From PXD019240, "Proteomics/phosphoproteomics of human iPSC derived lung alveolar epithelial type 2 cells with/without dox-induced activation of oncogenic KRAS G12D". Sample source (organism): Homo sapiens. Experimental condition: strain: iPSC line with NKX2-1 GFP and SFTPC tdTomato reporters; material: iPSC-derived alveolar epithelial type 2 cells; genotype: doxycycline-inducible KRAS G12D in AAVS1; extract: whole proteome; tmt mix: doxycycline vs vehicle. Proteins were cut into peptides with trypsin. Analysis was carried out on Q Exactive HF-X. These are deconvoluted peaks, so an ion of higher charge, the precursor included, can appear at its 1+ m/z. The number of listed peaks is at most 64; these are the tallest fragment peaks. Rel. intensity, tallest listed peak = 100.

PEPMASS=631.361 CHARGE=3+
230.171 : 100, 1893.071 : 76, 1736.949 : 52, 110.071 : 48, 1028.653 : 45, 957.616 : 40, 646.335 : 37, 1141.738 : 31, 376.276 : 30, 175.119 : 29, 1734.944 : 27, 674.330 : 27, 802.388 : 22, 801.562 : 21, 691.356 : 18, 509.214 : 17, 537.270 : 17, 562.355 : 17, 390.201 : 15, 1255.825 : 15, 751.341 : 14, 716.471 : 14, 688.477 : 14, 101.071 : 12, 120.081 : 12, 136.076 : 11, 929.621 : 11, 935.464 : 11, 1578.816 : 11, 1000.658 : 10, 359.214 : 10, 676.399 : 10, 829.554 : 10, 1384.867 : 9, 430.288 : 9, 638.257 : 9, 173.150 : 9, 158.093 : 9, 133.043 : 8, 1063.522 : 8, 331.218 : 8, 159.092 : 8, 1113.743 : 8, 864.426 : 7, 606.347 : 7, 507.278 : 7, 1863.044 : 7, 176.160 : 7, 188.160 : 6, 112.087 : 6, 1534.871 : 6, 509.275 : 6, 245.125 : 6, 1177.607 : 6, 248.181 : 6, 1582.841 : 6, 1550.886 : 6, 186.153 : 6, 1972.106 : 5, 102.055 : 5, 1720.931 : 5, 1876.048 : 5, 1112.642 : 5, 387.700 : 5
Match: [+229.1629]-EK[+229.1629]IQAIIESC[+57.0215]SR 0.99
PTMs: a TMT 6/10/11-plex tag on the N-terminus, a TMT 6/10/11-plex tag on K2 and carbamidomethylation on C10; Elemental formula: C75[13C]8H144N20[15N]2O25S; Matched intensity: 45%; Cleavages seen: 9 of 11; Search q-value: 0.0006; Precursor neutral mass: 1891.061 Da; Order taken from the database: S9-S11
Fragment ions:
101.07: Q immonium
102.06: E immonium
112.09: R-NH3 immonium
133.04: C(cam) immonium
158.09: y1-NH3+
175.12: y1+
230.17: cleaved tag
245.13: y2-NH3+
331.22: a1+
359.21: b1+
509.21: y4+
638.26: y5+
688.48: a2+
716.47: b2+
751.34: y6+
801.56: a3+
829.55: b3+
864.43: y7+
929.62: a4+
935.46: y8+
957.62: b4+
1000.66: a5+
1028.65: b5+
1063.52: y9+
1113.74: a6+
1141.74: b6+